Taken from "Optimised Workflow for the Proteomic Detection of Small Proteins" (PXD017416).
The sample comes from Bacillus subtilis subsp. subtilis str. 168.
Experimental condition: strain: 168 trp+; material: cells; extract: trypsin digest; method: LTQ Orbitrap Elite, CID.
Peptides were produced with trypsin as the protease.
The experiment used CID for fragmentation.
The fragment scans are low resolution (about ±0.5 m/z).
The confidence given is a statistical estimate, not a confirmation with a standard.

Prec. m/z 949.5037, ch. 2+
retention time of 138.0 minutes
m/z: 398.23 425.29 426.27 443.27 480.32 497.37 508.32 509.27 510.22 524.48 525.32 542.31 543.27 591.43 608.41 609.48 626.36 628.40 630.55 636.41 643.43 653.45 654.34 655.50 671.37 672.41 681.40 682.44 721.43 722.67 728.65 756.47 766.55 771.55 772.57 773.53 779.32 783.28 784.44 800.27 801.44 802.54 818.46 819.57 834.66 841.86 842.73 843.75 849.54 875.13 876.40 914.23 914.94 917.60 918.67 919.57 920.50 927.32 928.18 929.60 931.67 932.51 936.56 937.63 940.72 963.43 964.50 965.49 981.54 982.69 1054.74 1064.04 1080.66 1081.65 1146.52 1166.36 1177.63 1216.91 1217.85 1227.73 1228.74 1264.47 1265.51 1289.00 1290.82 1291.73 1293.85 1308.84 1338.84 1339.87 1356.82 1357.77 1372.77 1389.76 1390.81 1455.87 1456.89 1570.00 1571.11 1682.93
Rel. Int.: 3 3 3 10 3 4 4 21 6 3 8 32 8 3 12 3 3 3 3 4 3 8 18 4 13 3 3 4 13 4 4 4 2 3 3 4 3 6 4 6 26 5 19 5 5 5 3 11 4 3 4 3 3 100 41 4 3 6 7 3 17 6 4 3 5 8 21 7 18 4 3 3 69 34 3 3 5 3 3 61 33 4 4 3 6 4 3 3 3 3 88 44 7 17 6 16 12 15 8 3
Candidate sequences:
* [Carbamidomethyl]-GTLNVEFYPVLVGSAFK (confidence 35%)
Observed mass: 1896.993 Da
Ions assigned: 917.60 y9; 1356.82 y12; 1080.66 y10; 1227.73 y11; 1357.77 y12 isotope; 918.67 y9 isotope; 1081.65 y10 isotope; 1228.74 y11 isotope; 542.31 b5; 801.44 b7-NH3; 964.50 b8-NH3; 509.27 y5; 818.46 b7; 981.54 b8; 654.34 b6-NH3; 1389.76 b12; 1455.87 y13; 1570.00 y14; 671.37 b6; 721.43 y7; 1456.89 y13 isotope; 608.41 y6; 443.27 b4; 525.32 b5-NH3; 963.43 b8-H2O; 1571.11 y14 isotope; 543.27 b5 isotope; 653.45 b6-H2O; 1372.77 b12-NH3; 965.49 b8-NH3 isotope; 510.22 y5 isotope; 1290.82 b11; 1390.81 b12 isotope; 1177.63 b10; 819.57 b7 isotope; 982.69 b8 isotope; 1291.73 b11 isotope; 655.50 b6-NH3 isotope; 672.41 b6 isotope; 426.27 b4-NH3; 425.29 b4-H2O; 1338.84 y12-H2O; 609.48 y6 isotope; 1682.93 y15; 1339.87 y12-H2O isotope; 524.48 b5-H2O; 643.43 a6; 591.43 y6-NH3